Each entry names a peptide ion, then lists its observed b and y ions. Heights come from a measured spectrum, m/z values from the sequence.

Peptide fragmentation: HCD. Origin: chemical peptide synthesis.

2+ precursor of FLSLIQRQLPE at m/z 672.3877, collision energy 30
[245.113,100] y(2)
[261.160,17] b(2)
[348.192,9] b(3)
[358.197,3] y(3)
[429.763,1] b(7)++
[461.276,3] b(4)
[493.793,5] b(8)++
[550.335,1] b(9)++
[642.357,6] y(5)
[770.416,18] y(6)
[858.520,3] b(7)
[883.500,17] y(7)
[986.578,11] b(8)
[996.584,7] y(8)
[1083.616,31] y(9)
[1099.662,44] b(9)
[1196.700,1] y(10)

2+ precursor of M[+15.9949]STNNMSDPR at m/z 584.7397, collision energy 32
[175.119,6] y(1)
[235.075,8] b(2)
[272.172,100] y(2)
[474.231,4] y(4)
[564.208,2] b(5)
[605.271,3] y(5)
[695.249,1] b(6)
[719.314,4] y(6)
[833.357,6] y(7)
[934.405,7] y(8)
[1021.437,4] y(9)

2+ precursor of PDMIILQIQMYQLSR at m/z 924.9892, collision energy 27
[175.119,3] y(1)
[213.087,11] b(2)
[262.151,6] y(2)
[344.127,33] b(3)
[375.235,6] y(3)
[457.212,40] b(4)
[503.294,7] y(4)
[570.296,33] b(5)
[666.357,10] y(5)
[683.380,17] b(6)
[797.397,13] y(6)
[811.438,18] b(7)
[924.522,60] b(8)
[925.456,100] y(7)
[1038.540,30] y(8)
[1052.581,1] b(9)
[1166.599,37] y(9)
[1183.621,2] b(10)
[1279.683,39] y(10)
[1392.767,22] y(11)
[1505.851,3] y(12)